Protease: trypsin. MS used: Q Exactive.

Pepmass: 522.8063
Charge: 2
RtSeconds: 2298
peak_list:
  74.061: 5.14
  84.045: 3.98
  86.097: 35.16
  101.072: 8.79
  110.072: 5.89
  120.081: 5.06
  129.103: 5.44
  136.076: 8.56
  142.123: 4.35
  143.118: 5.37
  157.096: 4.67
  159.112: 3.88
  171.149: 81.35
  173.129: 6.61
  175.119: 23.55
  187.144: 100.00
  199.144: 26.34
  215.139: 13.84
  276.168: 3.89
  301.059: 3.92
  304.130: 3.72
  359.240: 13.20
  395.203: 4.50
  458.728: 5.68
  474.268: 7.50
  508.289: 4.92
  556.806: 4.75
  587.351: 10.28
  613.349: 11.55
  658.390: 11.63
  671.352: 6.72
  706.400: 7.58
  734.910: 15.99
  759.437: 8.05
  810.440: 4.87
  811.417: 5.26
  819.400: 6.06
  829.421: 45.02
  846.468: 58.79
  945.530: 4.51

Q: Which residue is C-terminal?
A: Arginine, R.

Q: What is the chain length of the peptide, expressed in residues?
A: 10 amino acid residues.

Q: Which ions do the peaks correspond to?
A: 175.119 y1 +R, 359.240 y3 +LA, 474.268 y4 +D, 587.351 y5 +L, 658.390 y6 +A, 759.437 y7 +T, 846.468 y8 +S, 945.530 y9 +V, 199.144 b2 +VV, 171.149 a2, 74.061 immonium T, 86.097 immonium L/I

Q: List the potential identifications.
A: VVSTALDLAR - 0.99
Probably mixed in: TIGTYLYGR [z=2] - 215.139 b2, 395.203 y3, 508.289 y4, 671.352 y5, 829.421 y7